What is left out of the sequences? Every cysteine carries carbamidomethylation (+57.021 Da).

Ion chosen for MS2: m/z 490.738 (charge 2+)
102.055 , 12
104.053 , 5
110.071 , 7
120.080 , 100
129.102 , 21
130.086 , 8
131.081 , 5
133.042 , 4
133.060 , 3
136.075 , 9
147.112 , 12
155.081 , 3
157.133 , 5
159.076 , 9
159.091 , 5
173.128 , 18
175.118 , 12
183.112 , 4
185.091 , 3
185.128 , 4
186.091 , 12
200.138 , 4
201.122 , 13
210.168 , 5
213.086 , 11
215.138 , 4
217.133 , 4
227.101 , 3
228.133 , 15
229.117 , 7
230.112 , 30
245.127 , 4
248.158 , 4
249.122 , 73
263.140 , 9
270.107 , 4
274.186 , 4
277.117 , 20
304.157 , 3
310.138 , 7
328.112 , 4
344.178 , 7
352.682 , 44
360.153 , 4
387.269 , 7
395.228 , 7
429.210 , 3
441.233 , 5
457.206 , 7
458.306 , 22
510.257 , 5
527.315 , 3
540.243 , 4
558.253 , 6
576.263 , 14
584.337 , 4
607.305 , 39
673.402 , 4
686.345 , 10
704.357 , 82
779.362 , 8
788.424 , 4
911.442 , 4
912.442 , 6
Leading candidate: FEPPDFTK
Estimated confidence: firm, 99%
Modified residues: none
Elemental formula: C47H65N9O14
Calculated mass: 979.4651 Da
Matched intensity: 61%
Residues whose order the peaks leave open: F1-E2
Ion assignments: imm F (120.080), y6 (704.357), a2 (249.122), y6^2 (352.682), y5 (607.305), y1-H2O (129.102), b2 (277.117), y1 (147.112), imm E (102.055), int. PD (213.086), y6-H2O (686.345), y1-NH3 (130.086), y3 (395.228), int. PPD (310.138), int. PPDF (457.206), int. PPDFT (558.253), y4 (510.257), int. PDF (360.153), y2 (248.158), int. PD-CO (185.091), y5^2 (304.157), int. EP (227.101)

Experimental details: Sample organism: Actinia fragacea. SDT lysis with sonication (tissues homogenised), FASP with trypsin digestion, C18 desalting; nano-LC-MS/MS on PepMap C18 column, Q Exactive HF, positive mode, data-dependent top-15 acquisition. Recorded for this sample: extract: SDT buffer protein extract, trypsin digest. Proteins were proteolysed with trypsin. Recorded with HCD fragmentation (instrument: Q Exactive HF).